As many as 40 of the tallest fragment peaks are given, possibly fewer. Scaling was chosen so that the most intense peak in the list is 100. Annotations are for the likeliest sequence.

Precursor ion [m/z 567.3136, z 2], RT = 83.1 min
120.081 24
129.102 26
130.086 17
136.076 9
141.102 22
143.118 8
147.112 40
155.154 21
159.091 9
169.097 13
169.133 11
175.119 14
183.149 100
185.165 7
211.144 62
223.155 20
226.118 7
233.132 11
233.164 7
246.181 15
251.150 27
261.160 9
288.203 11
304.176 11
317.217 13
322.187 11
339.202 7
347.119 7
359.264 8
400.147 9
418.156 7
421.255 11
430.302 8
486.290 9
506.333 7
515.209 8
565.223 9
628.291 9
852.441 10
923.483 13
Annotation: 147.112 -> y(1), 246.181 -> y(2), 359.264 -> y(3), 506.333 -> y(4), 852.441 -> y(8), 923.483 -> y(9), 211.144 -> b(2), 339.202 -> b(4), 628.291 -> b(7), 129.102 -> y(1)-H2O, 130.086 -> y(1)-NH3, 183.149 -> a(2), 233.164 -> int FL-CO, 261.160 -> int FL, 347.119 -> int GSSD, 120.081 -> imm(F)
Top hit: (+26.02)-IAAGSSDFLVK
Confidence: good, 85%
Close rivals: none
Modifications: an acetaldehyde adduct on the N-terminus
Theoretical neutral mass: 1132.6128 Da
Precursor mass error: -0.2 ppm
Explained intensity: 56%
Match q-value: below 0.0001
Protein's organism: Homo sapiens
Stretches of unproven order: I1-A2, S5-D7

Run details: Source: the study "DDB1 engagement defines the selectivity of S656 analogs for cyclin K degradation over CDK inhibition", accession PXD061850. Material from Homo sapiens was analysed. Experimental condition: strain: OCI-AML5; material: cells. Proteolysis: trypsin. The measurements used Q Exactive HF as the mass spectrometer and HCD for fragmentation.